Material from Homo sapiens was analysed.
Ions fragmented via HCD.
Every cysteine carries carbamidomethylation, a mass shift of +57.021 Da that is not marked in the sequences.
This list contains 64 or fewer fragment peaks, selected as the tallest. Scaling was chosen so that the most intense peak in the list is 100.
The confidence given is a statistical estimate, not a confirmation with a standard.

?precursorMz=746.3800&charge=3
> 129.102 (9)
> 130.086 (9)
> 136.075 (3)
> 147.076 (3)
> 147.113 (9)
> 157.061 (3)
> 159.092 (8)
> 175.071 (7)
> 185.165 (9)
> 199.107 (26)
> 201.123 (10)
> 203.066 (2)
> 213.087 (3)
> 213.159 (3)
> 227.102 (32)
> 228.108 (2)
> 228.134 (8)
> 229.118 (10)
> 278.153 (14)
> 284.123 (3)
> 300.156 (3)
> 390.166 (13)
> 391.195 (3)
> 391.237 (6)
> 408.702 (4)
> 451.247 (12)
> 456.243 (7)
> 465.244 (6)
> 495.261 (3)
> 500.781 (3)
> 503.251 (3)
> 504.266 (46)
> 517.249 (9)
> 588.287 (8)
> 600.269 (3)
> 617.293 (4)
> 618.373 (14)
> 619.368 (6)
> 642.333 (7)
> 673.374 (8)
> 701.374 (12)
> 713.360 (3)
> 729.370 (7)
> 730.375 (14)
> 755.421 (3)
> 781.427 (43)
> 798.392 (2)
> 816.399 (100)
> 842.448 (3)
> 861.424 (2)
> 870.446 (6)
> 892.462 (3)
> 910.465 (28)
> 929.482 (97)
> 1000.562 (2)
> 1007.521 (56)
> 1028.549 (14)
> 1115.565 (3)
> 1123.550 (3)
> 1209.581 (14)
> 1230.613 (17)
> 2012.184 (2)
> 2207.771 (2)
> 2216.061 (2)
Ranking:
#1 (carb)-DVMKALDLVSDPEYINLMK	0.99
Modified residues: carbamylation on the N-terminus
Formula: C98H161N23O32S2
Error: +2.8 ppm
Matched intensity: 88%
Bond coverage: 14 of 18
Source protein: Ubiquitin carboxyl-terminal hydrolase MINDY-3 (MINDY3, Q9H8M7)
Position in protein: 330-348
Organism: Homo sapiens
Measured neutral mass: 2236.118 Da
Residues the ladder does not order: D1-K4, I15-N16
Ions assigned:
m/z 129.102: y1-18
m/z 130.086: y1-17
m/z 136.075: immonium Y
m/z 147.113: y1
m/z 175.071: internal SD-28
m/z 185.165: internal LV-28
m/z 199.107: internal PE-28
m/z 201.123: internal LD-28
m/z 203.066: internal SD
m/z 213.087: internal DP
m/z 213.159: internal LV
m/z 227.102: internal PE
m/z 228.134: internal IN
m/z 229.118: internal LD
m/z 278.153: y2
m/z 300.156: internal ALD
m/z 390.166: internal PEY
m/z 391.237: y3
m/z 408.702: b7^2+
m/z 456.243: b8-18^2+
m/z 465.244: b8^2+
m/z 495.261: y8-18^2+
m/z 503.251: internal PEYI
m/z 504.266: y8^2+
m/z 517.249: b4
m/z 588.287: b5
m/z 617.293: internal PEYIN
m/z 618.373: y5
m/z 673.374: a6
m/z 701.374: b6
m/z 730.375: internal PEYINL
m/z 781.427: y6
m/z 798.392: b7-18
m/z 816.399: b7
m/z 892.462: y7-18
m/z 910.465: y7
m/z 929.482: b8
m/z 1007.521: y8
m/z 1028.549: b9
m/z 1115.565: b10
m/z 1209.581: y10
m/z 1230.613: b11